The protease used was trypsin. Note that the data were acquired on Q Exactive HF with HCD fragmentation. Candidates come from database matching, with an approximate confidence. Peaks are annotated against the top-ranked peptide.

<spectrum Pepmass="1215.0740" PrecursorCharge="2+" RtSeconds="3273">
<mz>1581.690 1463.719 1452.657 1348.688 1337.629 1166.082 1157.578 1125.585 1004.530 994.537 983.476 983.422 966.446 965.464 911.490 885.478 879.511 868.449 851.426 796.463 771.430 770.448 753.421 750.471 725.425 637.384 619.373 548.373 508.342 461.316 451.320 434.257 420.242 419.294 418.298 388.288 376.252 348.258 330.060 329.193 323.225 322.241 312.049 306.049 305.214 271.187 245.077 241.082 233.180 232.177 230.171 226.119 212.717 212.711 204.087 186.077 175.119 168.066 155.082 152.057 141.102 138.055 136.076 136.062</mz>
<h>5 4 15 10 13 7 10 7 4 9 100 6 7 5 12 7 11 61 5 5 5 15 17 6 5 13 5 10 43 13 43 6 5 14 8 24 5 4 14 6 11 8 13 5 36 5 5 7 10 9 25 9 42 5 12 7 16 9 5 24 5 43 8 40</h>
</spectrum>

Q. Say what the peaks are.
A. 451.320 (y1) | 508.342 (y2) | 637.384 (y3) | 750.471 (y4) | 879.511 (y5) | 994.537 (y6) | 461.316 (b1) | 753.421 (b3) | 868.449 (b4) | 983.476 (b5) | 619.373 (y3-H2O) | 1348.688 (y10-H3PO4) | 1463.719 (y11-H3PO4) | 851.426 (b4-NH3) | 965.464 (b5-H2O) | 966.446 (b5-NH3) | 1337.629 (b9-H3PO4) | 1452.657 (b10-H3PO4) | 1581.690 (b11-H3PO4) | 725.425 (a3) | 1166.082 (p-H3PO4^2) | 245.077 (int(ED)) | 136.076 (Imm-Y) | 305.214 (whole tag)

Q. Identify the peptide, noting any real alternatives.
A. (+304.21)-RYEDDGIS(+79.97)DDEIEGK(+304.21)
Estimated confidence: secure, 99%
Runners-up: -